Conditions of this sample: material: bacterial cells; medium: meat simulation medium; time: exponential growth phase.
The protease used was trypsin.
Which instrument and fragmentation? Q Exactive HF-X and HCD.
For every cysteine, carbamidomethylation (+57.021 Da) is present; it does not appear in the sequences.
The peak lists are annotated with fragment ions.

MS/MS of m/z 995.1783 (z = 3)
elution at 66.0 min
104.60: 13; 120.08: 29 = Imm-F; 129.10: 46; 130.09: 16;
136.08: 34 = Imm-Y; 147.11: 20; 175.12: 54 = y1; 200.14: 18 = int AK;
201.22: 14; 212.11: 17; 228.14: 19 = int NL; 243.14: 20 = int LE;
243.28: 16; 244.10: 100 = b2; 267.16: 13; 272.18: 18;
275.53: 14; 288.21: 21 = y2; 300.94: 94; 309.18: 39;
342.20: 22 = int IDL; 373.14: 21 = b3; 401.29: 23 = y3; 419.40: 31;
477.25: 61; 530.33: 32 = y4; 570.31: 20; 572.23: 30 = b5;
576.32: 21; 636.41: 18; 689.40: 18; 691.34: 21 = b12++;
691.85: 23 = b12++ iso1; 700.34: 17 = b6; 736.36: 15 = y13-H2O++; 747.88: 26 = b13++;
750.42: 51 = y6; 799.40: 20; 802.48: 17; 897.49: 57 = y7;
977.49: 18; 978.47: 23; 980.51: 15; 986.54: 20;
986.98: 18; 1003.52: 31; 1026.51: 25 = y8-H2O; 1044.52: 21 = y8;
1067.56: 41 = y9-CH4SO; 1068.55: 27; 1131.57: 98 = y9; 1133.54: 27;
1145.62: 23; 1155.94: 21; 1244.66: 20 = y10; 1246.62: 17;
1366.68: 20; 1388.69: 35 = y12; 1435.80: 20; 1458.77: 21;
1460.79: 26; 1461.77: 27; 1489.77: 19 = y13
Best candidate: NEEQAKPIDLENLTGSISM(ox)FGYELIR
Posterior probability: 0.99
PTMs: oxidation on M19 | Theoretical neutral mass: 2982.4645 Da | Mass error: +16.3 ppm | Explained intensity: 50% | Bonds covered: 16 of 25 | From protein: YslB family protein (RAK27_06865, A0AAW9JXZ5) | Protein's organism: Carnobacterium maltaromaticum | Neutral mass: 2982.513 Da